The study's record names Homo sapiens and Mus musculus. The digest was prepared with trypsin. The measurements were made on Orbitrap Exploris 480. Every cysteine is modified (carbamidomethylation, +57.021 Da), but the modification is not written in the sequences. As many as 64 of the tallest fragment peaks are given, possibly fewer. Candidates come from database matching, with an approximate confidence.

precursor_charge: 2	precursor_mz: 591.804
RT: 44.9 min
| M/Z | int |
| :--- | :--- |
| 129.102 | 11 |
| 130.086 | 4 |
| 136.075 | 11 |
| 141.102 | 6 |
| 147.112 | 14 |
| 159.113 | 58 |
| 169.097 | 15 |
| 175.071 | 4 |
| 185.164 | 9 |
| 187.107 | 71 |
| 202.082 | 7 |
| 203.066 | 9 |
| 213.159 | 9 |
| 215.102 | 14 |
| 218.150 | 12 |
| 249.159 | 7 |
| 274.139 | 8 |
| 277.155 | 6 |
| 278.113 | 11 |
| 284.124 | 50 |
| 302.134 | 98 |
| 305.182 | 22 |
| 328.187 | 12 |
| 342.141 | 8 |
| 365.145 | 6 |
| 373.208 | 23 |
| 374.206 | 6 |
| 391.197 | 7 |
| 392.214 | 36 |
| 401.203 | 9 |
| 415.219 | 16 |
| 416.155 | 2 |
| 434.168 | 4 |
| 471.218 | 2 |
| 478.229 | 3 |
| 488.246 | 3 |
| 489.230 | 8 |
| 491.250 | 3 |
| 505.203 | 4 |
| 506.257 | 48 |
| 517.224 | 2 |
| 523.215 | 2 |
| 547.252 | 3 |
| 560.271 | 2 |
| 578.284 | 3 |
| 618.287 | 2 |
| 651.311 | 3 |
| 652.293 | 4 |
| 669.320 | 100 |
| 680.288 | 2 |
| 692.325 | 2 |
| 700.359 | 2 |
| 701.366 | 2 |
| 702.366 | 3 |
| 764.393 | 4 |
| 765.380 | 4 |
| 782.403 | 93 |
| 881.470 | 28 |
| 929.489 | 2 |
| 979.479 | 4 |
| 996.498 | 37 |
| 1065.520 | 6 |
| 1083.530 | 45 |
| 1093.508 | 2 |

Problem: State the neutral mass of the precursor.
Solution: 1181.593 Da. Working: subtract the proton mass 1.00728 from the m/z, then multiply by 2.

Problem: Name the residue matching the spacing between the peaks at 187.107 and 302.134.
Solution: Peak-to-peak difference 115.027; matches aspartate (D), residue mass 115.027.

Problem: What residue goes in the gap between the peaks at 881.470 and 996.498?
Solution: A residue mass of 115.027, that of aspartate (D), matches the observed gap of 115.028.

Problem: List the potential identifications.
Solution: VSDVLYNSSAK, 99%

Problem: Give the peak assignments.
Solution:
147.112,y1
218.150,y2
305.182,y3
392.214,y4
506.257,y5
669.320,y6
782.403,y7
881.470,y8
996.498,y9
1083.530,y10
187.107,b2
302.134,b3
401.203,b4
129.102,y1-H2O
130.086,y1-NH3
374.206,y4-H2O
488.246,y5-H2O
489.230,y5-NH3
651.311,y6-H2O
652.293,y6-NH3
764.393,y7-H2O
765.380,y7-NH3
979.479,y9-NH3
1065.520,y10-H2O
169.097,b2-H2O
284.124,b3-H2O
159.113,a2
274.139,a3
373.208,a4
175.071,internal SS
185.164,internal VL-CO
202.082,internal NS
203.066,internal SD
213.159,internal VL
215.102,internal DV
249.159,internal LY-CO
277.155,internal LY
278.113,internal YN
328.187,internal DVL
365.145,internal YNS
391.197,internal LYN
415.219,internal SDVL
478.229,internal LYNS
491.250,internal DVLY
136.075,imm Y

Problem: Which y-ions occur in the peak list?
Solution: y1, y2, y3, y4, y5, y6, y7, y8, y9 and y10.

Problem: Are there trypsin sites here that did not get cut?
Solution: None were missed.

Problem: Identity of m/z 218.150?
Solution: m/z 218.150 is identified as y2, representing the last 2 residues (AK), charge 1+.

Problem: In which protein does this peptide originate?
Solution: U2 snRNP-associated SURP motif-containing protein (U2SURP, O15042, Homo sapiens), residues 598 to 608 (other genes whose proteins hold it: 1).